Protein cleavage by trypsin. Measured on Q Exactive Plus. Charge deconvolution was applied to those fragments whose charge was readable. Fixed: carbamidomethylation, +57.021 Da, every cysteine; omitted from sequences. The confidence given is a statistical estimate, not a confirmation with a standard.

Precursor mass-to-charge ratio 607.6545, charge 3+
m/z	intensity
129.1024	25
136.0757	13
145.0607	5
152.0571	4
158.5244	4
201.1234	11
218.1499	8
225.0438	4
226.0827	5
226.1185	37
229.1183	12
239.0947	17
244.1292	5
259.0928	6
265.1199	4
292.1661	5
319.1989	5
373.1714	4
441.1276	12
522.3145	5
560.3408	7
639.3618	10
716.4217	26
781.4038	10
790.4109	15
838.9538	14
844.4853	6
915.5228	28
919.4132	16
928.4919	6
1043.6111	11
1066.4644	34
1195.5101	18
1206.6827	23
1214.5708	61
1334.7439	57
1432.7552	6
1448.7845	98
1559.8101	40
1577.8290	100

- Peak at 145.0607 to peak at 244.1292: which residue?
  Taking the difference yields 99.0685, in agreement with valine (V), residue mass 99.0684.

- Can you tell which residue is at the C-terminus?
  K, that is, lysine.

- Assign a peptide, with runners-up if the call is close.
  - GSVENGAYKAQGVQLTAK - 99%

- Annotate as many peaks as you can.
  y1-H2O 129.1024, imm(Y) 136.0757, b2 145.0607, y2-NH3 201.1234, y2 218.1499, b3-H2O 226.1185, int(VE) 229.1183, b3 244.1292, int(YK) 292.1661, y3 319.1989, b4 373.1714, y10^2 522.3145, y5 560.3408, y12^2 639.3618, y16^2 838.9538, y8 844.4853, y9 915.5228, y10 1043.6111, y11 1206.6827, y13 1334.7439, y14 1448.7845, y15-H2O 1559.8101, y15 1577.8290